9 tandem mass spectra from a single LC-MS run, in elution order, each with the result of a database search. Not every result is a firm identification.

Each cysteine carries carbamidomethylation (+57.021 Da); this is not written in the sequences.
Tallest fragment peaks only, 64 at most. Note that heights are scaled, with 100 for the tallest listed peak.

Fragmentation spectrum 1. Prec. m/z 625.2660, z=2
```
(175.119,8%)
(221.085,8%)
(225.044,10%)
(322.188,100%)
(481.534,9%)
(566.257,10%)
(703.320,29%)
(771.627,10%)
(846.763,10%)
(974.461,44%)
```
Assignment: NGLM(ox)DHEDFR (90%)
Mods: oxidation on M4 | Chemical formula: C51H76N16O19S | Intensity explained: 62% | Order not shown by the fragments: N1-D5, E7-D8
Fragment matches: y1 (175.12); y2 (322.19); y4 (566.26); y5 (703.32)

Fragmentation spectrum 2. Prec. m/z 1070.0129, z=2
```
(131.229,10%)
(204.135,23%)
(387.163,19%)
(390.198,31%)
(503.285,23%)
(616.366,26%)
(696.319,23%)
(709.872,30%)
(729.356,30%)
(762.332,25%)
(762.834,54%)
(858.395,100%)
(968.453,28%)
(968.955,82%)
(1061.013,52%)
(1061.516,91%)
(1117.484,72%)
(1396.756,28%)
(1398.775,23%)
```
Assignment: RDDQTLESGDKYDIIADGK (90%)
Mods: none | Chemical formula: C89H143N25O36 | Intensity explained: 70% | Order not shown by the fragments: R1-D3, Q4-L6, S8-D10, K11-D13, A16-D17, G18-K19
Fragment matches: y2 (204.14); b3 (387.16); y4 (390.20); y5 (503.29); y6 (616.37); b12-NH3 2+ (696.32); b6 (729.36); b13 2+ (762.33); b7 (858.40); b17 2+ (968.45); precursor-H2O 2+ (1061.01); precursor-NH3 2+ (1061.52); b10 (1117.48)

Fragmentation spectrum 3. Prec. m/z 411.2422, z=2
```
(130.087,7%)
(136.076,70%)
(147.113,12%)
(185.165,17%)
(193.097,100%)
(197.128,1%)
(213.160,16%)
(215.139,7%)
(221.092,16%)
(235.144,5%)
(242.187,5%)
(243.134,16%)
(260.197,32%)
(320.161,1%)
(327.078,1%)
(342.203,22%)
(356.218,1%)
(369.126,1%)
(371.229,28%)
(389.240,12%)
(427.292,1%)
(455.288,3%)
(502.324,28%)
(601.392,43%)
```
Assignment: GYVIELK (99%)
Mods: none | Chemical formula: C39H64N8O11 | Intensity explained: 98% | Order not shown by the fragments: G1-Y2
Fragment matches: y1-NH3 (130.09); imm Y (136.08); y1 (147.11); int(VI-CO) (185.17); a2 (193.10); int(VI) (213.16); int(IE-CO) (215.14); b2 (221.09); y2-H2O (242.19); int(IE) (243.13); y2 (260.20); b3 (320.16); int(VIE) (342.20); int(IEL) (356.22); y3-H2O (371.23); y3 (389.24); int(VIEL) (455.29); y4 (502.32); y5 (601.39)

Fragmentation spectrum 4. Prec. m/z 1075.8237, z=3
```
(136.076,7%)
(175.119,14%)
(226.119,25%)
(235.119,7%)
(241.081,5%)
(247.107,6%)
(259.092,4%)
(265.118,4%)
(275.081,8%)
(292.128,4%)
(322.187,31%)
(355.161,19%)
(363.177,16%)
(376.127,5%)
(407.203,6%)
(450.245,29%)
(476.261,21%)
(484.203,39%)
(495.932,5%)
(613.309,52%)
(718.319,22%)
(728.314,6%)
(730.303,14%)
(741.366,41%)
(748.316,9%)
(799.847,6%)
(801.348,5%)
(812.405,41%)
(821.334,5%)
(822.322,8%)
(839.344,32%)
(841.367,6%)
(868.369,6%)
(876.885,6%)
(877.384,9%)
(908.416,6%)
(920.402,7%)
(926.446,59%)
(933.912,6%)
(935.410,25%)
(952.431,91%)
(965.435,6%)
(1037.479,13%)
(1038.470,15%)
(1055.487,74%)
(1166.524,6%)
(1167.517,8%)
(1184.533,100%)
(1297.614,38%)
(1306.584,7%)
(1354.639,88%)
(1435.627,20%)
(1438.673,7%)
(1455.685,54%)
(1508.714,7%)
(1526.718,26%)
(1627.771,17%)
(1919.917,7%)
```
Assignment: CNTTPHQIPQEEYTATGLEENAQYQFR (99%)
Mods: only the fixed ones | Chemical formula: C138H205N39O49S | Intensity explained: 93% | Order not shown by the fragments: C1-N2, T4-Q7, P9-E11
Fragment matches: imm Y (136.08); y1 (175.12); int(PQ) (226.12); int(PH) (235.12); int(EE-H2O) (241.08); int(YT-H2O) (247.11); int(EE) (259.09); int(YT) (265.12); b2 (275.08); int(QY) (292.13); y2 (322.19); int(PQE) (355.16); int(PHQ) (363.18); b3 (376.13); y3 (450.25); int(PHQI) (476.26); int(PQEE) (484.20); y4 (613.31); b12 2+ (718.32); y5 (741.37); int(PQEEYT) (748.32); b13 2+ (799.85); y6 (812.41); b7-H2O (821.33); b7-NH3 (822.32); b7 (839.34); b14-H2O 2+ (841.37); b15-H2O 2+ (876.89); b15-NH3 2+ (877.38); y7 (926.45); b8-NH3 (935.41); b8 (952.43); y8-H2O (1037.48); y8-NH3 (1038.47); y8 (1055.49); y9-H2O (1166.52); y9-H2O isotope (1167.52); y9 (1184.53); y10 (1297.61); b11 (1306.58); y11 (1354.64); b12 (1435.63); y12 (1455.69); y13-H2O (1508.71); y13 (1526.72); y14 (1627.77)

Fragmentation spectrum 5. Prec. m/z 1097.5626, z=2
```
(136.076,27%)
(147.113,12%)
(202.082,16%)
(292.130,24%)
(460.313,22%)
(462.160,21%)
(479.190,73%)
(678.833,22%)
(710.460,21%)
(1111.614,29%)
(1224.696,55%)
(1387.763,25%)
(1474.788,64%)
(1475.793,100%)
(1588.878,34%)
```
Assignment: SGGNYQISYLENSAHLTIVK (90%)
Mods: none | Chemical formula: C97H152N26O32 | Intensity explained: 90% | Order not shown by the fragments: S1-G3, N4-Y5, Q6-I7, E11-A14, H15-L16, T17-V19
Fragment matches: imm Y (136.08); y1 (147.11); b3 (202.08); int(YQ) (292.13); y4 (460.31); b5-NH3 (462.16); b5 (479.19); y6 (710.46); y10 (1111.61); y11 (1224.70); y12 (1387.76); y13 (1474.79); y13 isotope (1475.79)

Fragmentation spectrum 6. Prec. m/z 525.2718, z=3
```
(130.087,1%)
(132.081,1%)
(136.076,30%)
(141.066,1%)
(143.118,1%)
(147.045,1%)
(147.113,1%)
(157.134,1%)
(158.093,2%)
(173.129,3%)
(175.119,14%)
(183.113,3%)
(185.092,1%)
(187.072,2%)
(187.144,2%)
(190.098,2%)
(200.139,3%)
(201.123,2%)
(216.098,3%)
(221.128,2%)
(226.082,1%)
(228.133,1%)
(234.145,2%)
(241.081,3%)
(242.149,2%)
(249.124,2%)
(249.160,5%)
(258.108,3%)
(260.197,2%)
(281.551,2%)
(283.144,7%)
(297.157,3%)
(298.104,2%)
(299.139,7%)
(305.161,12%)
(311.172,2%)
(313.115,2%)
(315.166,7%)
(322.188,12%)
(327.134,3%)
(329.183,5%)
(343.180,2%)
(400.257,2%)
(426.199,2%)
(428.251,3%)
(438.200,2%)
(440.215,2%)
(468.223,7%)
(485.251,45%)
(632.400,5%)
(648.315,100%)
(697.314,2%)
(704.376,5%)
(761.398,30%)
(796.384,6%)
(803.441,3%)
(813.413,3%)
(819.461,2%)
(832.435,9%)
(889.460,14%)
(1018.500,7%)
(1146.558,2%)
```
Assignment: VTNLQEGAIYYFR (99%)
Mods: none | Chemical formula: C73H108N18O21 | Intensity explained: 84% | Order not shown by the fragments: V1-T2
Fragment matches: imm Y (136.08); y1-NH3 (158.09); a2 (173.13); y1 (175.12); b2-H2O (183.11); int(EG) (187.07); int(NL-CO) (200.14); b2 (201.12); int(TN) (216.10); int(NL) (228.13); int(LQ) (242.15); int(QE) (258.11); b3-H2O (297.16); int(YY-CO) (299.14); y2-NH3 (305.16); int(TNL-H2O) (311.17); b3 (315.17); y2 (322.19); int(YY) (327.13); int(TNL) (329.18); a4 (400.26); b4 (428.25); int(IYY) (440.22); y3-NH3 (468.22); y3 (485.25); y4 (648.32); y5 (761.40); b8-NH3 (796.38); b8 (813.41); y6 (832.44); y7 (889.46); y8 (1018.50); y9 (1146.56)

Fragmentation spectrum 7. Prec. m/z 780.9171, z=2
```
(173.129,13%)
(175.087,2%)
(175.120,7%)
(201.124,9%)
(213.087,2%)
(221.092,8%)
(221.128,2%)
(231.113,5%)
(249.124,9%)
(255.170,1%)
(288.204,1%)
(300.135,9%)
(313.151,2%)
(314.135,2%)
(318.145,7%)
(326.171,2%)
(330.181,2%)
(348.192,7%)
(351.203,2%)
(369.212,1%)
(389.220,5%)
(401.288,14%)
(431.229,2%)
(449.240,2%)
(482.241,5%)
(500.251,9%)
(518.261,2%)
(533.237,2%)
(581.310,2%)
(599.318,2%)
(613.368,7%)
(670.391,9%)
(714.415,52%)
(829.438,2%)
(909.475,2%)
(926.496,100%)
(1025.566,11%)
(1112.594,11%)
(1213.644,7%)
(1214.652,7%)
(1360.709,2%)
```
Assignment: SIFTSVPDTPDLLR (99%)
Mods: none | Chemical formula: C70H113N17O23 | Intensity explained: 81% | Order not shown by the fragments: S1-I2, P10-D11
Fragment matches: a2 (173.13); y1 (175.12); b2 (201.12); int(PD) (213.09); int(FT-CO) (221.13); int(FT-H2O) (231.11); int(FT) (249.12); y2 (288.20); int(PDT) (314.14); int(PDL) (326.17); b3-H2O (330.18); b3 (348.19); y3 (401.29); b4-H2O (431.23); b4 (449.24); b5-H2O (518.26); y5 (613.37); y6 (714.42); y7 (829.44); y8-NH3 (909.48); y8 (926.50); y9 (1025.57); y10 (1112.59); y11 (1213.64); y11 isotope (1214.65); y12 (1360.71)

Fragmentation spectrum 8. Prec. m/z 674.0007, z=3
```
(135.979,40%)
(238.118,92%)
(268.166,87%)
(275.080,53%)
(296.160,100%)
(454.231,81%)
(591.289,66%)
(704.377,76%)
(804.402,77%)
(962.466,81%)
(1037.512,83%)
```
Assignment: (pyro)-QALATPSAPYDFALLNCGK (60%)
Fragment matches: a3 (268.17); int(NC) (275.08); b3 (296.16); y5 (591.29); y6 (704.38); y9 (1037.51)

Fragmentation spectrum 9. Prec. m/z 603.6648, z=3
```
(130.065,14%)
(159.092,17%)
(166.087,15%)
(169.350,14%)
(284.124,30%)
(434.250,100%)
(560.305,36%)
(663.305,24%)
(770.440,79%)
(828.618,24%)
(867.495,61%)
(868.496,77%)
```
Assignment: DSVLLVWEPPIIDGGAK (60%)
Fragment matches: imm W (159.09); b3-H2O (284.12); y9 2+ (434.25); y6 (560.31); y8 (770.44); y9 (867.50)

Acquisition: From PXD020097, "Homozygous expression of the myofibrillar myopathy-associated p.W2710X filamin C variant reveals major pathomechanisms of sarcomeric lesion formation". Sample species: Mus musculus. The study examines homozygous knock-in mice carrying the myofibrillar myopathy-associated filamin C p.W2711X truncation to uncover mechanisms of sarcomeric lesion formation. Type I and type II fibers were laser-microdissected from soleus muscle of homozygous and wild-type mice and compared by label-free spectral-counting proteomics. Laser microdissection of type I and II soleus fiber sarcoplasm; formic acid lysis, reduction/alkylation, tryptic digestion; ~200 ng peptides on UltiMate 3000 nano LC coupled to Q Exactive, label-free DDA; Mascot search, spectral counting. Recorded for this sample: material: soleus muscle fiber sarcoplasm, laser-microdissected; extract: tryptic digest. Enzyme used for proteolysis: trypsin. The instrument was Q Exactive.